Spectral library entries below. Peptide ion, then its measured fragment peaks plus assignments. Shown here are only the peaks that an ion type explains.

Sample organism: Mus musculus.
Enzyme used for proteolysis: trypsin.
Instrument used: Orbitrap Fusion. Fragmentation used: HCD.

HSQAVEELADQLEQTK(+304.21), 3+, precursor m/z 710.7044
101.07:8 [imm. Q]
102.06:10 [imm. E]
110.07:12 [imm. H]
187.07:9 [AD internal]
225.10:10 [b2]
244.09:17 [DQ internal]
300.16:14 [AVE internal]
391.18:22 [b7^2+]
424.20:25 [b4]
447.72:17 [b8^2+]
451.32:80 [y1]
523.26:48 [b5]
552.37:66 [y2]
652.31:38 [b6]
663.40:14 [y3-NH3]
680.43:40 [y3]
763.34:10 [b7-H2O]
781.35:100 [b7]
791.46:16 [y4-H2O]
809.48:11 [y4]
866.44:9 [a8]
894.44:26 [b8]
965.47:25 [b9]
1080.50:32 [b10]
1208.56:21 [b11]
Conf.: high

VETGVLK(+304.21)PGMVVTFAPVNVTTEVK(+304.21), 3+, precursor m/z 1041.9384
155.08:6 [PG internal]
169.13:17 [PV-CO internal]
197.13:11 [PV internal]
201.12:12 [a2]
229.12:13 [b2]
249.12:6 [TF internal]
286.12:29 [PGM internal]
305.22:37 [intact tag]
311.17:41 [PVN internal]
369.18:12 [b4-H2O]
385.19:38 [PGMV internal]
387.19:10 [b4]
410.24:18 [PVNV internal]
451.32:76 [y1]
484.26:25 [PGMVV internal]
546.40:26 [LK(+304.21) internal]
550.39:52 [y2]
645.46:9 [VLK(+304.21) internal]
645.89:9 [y9^2+]
661.42:7 [y3-H2O]
679.43:34 [y3]
702.49:19 [GVLK(+304.21) internal]
780.48:42 [y4]
881.53:88 [y5]
980.60:18 [y6]
1003.65:10 [a7]
1031.65:100 [b7]
1094.64:27 [y7]
1185.73:7 [b9]
1290.76:72 [y9]
1316.75:7 [b10]
1361.80:13 [y10]
1415.83:6 [b11]
1514.89:6 [b12]
Conf.: high

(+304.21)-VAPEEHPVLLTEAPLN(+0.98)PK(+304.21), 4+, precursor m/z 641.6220
102.06:6 [imm. E]
110.07:12 [imm. H]
169.13:6 [PV-CO internal]
183.15:20 [PL-CO internal]
197.13:8 [PV internal]
211.14:11 [PL internal]
274.69:50 [y2^2+]
305.22:10 [intact tag]
310.21:10 [PVL internal]
326.17:42 [PLN(+0.98) internal]
332.20:4 [y3^2+]
397.21:4 [APLN(+0.98) internal]
404.28:9 [b1]
437.27:6 [y5^2+]
451.32:53 [y1]
475.32:15 [b2]
484.26:41 [b6^2+]
532.79:16 [b7^2+]
548.37:100 [y2]
582.32:49 [b8^2+]
638.87:56 [b9^2+]
663.40:17 [y3]
695.41:30 [b10^2+]
701.42:8 [b4]
736.93:41 [b11-H2O^2+]
745.93:5 [b11^2+]
776.49:5 [y4]
801.45:20 [b12-H2O^2+]
810.45:21 [b12^2+]
830.46:25 [b5]
845.97:18 [b13^2+]
939.52:7 [a6]
967.52:27 [b6]
Conf.: high

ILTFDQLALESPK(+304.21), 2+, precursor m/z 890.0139
120.08:7 [imm. F]
199.18:8 [a2]
227.18:13 [b2]
305.22:12 [intact tag]
310.21:11 [b3-H2O]
328.22:6 [b3]
357.18:7 [DQL internal]
364.15:13 [TFD internal]
391.16:11 [FDQ internal]
451.32:69 [y1]
492.21:5 [TFDQ internal]
548.37:100 [y2]
617.40:12 [y3-H2O]
635.41:57 [y3]
700.37:9 [b6-H2O]
718.38:6 [b6]
746.44:10 [y4-H2O]
764.45:37 [y4]
877.53:30 [y5]
948.57:33 [y6]
1061.65:10 [y7]
Conf.: high